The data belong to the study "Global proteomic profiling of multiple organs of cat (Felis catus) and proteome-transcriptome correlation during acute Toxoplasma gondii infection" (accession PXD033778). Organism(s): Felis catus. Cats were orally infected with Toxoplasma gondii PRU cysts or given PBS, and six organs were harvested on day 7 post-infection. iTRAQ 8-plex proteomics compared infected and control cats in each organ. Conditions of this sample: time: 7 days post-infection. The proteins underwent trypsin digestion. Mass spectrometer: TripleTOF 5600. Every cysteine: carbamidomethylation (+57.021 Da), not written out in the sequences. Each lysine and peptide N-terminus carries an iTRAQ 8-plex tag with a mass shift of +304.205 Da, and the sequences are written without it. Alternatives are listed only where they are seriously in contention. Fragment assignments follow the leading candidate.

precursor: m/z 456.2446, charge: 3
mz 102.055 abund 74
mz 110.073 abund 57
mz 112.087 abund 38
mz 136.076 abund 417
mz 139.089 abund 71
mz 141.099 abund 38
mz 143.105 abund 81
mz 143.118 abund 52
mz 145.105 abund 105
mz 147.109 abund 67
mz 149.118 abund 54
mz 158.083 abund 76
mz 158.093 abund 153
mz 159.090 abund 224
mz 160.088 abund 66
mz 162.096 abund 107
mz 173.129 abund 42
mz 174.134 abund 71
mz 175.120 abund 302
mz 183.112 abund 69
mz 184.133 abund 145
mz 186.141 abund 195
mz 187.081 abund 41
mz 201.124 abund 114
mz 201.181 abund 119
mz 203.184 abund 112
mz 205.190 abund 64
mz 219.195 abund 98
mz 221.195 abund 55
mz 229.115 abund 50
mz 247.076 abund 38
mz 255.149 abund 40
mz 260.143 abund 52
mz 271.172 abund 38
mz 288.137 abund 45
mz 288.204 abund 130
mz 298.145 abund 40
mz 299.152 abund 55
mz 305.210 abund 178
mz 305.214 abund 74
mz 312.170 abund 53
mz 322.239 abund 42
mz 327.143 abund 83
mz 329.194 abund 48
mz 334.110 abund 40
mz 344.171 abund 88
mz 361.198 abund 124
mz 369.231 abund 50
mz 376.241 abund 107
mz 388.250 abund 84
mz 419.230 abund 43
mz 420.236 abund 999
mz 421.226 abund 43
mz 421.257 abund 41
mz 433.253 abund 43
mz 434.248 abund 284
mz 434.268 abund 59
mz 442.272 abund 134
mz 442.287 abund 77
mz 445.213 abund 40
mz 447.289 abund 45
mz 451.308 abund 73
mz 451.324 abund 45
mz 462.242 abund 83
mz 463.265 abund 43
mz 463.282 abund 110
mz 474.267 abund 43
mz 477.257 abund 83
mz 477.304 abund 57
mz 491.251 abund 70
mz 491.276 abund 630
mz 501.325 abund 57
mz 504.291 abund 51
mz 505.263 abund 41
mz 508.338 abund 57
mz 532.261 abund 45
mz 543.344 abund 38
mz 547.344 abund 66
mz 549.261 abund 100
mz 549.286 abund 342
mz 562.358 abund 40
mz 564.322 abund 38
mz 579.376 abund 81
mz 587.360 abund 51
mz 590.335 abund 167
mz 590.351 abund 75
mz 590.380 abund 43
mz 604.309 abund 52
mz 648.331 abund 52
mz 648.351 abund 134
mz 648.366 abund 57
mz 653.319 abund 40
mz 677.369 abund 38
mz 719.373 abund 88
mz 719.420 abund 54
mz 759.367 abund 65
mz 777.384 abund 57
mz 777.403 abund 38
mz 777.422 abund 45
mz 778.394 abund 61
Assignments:
y1	175.120
y2	361.198
y3	462.242
y4	549.286
y5	648.351
y6	777.384
b1	420.236
b2	491.276
b3	590.351
y1-NH3	158.093
y2-NH3	344.171
y3-NH3	445.213
y4-NH3	532.261
y6-H2O	759.367
a2	463.282
a3	562.358
imm(E)	102.055
imm(R-NH3)	112.087
imm(W)	159.090
tag ion	305.214
Hits:
#1 DAVEVSTWR | high
Theoretical neutral mass: 1365.7195 Da
Error: -5.5 ppm
Bond coverage: 8 of 8
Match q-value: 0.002
Source protein: Integrator complex subunit 9 (INTS9, A0ABI7YNP6)
Observed mass: 1365.712 Da
Order taken from the database: none